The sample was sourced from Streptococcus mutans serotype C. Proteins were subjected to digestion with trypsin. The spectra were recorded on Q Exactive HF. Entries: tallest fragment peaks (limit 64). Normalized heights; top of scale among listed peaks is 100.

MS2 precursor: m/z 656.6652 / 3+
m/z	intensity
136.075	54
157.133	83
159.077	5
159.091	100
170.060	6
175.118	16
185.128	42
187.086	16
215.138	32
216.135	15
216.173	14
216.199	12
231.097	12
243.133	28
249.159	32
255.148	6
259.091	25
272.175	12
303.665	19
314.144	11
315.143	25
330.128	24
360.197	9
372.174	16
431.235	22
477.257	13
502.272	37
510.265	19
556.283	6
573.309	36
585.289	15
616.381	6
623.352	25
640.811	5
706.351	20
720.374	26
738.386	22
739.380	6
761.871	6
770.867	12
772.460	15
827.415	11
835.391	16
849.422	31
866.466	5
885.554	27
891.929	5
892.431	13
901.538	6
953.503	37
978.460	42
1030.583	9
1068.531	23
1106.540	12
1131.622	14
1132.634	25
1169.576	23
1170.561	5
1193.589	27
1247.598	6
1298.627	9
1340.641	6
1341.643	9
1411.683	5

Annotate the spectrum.
136.075 imm. Y, 159.091 imm. W, 175.118 y1, 303.665 y5-NH3^2, 315.143 b3, 372.174 internal ELE, 477.257 y8^2, 510.265 y4, 585.289 y10^2, 623.352 y5, 640.811 y11-H2O^2, 706.351 y12^2, 720.374 y6-H2O, 738.386 y6, 761.871 y13-H2O^2, 770.867 y13^2, 827.415 y14^2, 866.466 y7, 953.503 y8, 1068.531 y9, 1169.576 y10, 1298.627 y11, 1411.683 y12

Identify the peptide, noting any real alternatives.
GAWLELETDSKDIAYTR (90%)